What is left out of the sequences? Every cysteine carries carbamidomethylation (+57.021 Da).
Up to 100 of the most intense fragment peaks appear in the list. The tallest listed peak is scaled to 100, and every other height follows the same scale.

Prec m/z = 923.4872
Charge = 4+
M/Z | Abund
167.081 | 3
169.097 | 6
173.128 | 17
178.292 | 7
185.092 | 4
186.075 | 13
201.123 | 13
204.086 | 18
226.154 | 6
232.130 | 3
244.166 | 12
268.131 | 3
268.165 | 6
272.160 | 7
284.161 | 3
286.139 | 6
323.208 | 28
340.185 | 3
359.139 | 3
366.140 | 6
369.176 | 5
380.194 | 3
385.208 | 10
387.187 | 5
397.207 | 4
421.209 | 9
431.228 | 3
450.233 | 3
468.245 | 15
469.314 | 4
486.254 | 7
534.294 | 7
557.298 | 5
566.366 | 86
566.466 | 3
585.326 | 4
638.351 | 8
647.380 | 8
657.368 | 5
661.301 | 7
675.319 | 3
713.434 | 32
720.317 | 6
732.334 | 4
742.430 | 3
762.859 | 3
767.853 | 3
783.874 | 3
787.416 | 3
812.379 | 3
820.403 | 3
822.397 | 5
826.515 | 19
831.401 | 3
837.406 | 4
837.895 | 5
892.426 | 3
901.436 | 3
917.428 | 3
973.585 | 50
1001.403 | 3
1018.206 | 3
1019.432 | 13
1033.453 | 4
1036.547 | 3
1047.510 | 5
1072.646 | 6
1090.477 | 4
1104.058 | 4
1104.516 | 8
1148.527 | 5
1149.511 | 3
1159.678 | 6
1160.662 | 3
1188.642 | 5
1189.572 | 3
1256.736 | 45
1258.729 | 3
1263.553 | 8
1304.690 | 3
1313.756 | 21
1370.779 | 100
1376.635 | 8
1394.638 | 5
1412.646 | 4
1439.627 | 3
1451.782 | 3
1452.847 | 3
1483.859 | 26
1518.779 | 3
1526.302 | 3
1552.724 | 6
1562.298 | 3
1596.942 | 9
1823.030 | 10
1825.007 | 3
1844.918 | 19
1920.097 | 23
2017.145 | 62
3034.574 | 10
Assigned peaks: [(244.166, "y2"), (469.314, "y4"), (566.366, "y5"), (713.434, "y6"), (826.515, "y7"), (973.585, "y8"), (1072.646, "y9"), (1159.678, "y10"), (1256.736, "y11"), (1313.756, "y12"), (1370.779, "y13"), (1483.859, "y14"), (742.430, "y14++"), (1596.942, "y15"), (1823.030, "y17"), (1920.097, "y18"), (2017.145, "y19"), (385.208, "b3"), (486.254, "b4"), (585.326, "b5"), (837.895, "b15++"), (1104.516, "b20++"), (1189.572, "b22++"), (226.154, "y2-H2O"), (468.245, "b4-H2O"), (284.161, "b5-H2O++"), (638.351, "b6-H2O"), (167.081, "internal-PS-H2O"), (169.097, "internal-AP"), (173.128, "internal-TV-CO"), (185.092, "internal-PS"), (201.123, "internal-TV"), (268.165, "internal-VAP"), (272.160, "internal-K[Acetyl]T"), (286.139, "internal-DK[Acetyl]"), (323.208, "internal-PPK"), (340.185, "internal-PEL"), (359.139, "internal-PTC"), (369.176, "internal-DK[Acetyl]T-H2O"), (387.187, "internal-DK[Acetyl]T"), (421.209, "internal-PPPE"), (431.228, "internal-PSVF"), (534.294, "internal-PPPEL")]
Possible sequences:
#1 VDK[Acetyl]TVAPSTCSKPTCPPPELLGGPSVFIFPPKPK (fairly high)
Modifications: acetylation on K3
Formula: C169H268N40O48S2
Calculated monoisotopic mass: 3689.9201 Da
Bonds covered: 19 of 33
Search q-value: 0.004
Measured neutral mass: 3689.920 Da
Order not shown by the fragments: V1-K3, A6-C15, P18-E19, P31-K32, P33-K34

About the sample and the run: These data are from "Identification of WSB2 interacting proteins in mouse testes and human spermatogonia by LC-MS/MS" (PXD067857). The study's record names Homo sapiens and Mus musculus. Experimental condition: material: spermatogonia cell line lysate; treatment: anti-WSB2 pull-down. Protease used: trypsin. MS/MS acquired on Orbitrap Fusion Lumos. Fragment peaks have been charge-reduced to 1+ wherever their charge could be determined.